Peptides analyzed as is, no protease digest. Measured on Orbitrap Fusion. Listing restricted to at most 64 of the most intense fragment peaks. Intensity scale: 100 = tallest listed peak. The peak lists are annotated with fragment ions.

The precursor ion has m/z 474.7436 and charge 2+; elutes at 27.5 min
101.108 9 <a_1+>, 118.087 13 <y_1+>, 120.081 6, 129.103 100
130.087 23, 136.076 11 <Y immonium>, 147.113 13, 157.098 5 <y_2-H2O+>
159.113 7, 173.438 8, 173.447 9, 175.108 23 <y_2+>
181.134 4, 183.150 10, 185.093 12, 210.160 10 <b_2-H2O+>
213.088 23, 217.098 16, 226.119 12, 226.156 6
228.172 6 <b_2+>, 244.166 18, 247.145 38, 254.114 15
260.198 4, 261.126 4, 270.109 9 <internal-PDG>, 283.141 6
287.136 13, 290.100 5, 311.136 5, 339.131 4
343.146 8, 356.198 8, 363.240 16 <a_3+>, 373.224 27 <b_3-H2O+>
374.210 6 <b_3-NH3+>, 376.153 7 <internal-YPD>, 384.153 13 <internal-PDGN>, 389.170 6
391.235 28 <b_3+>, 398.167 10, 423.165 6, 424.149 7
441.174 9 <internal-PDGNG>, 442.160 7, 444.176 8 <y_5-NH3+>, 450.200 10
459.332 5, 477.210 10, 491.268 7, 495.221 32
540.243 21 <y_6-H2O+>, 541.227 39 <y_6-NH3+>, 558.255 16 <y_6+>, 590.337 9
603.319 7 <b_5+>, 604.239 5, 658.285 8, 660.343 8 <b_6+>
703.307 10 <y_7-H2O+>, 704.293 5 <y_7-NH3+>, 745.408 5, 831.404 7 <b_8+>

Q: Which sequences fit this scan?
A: {"KVYPDGNGV": "99%"}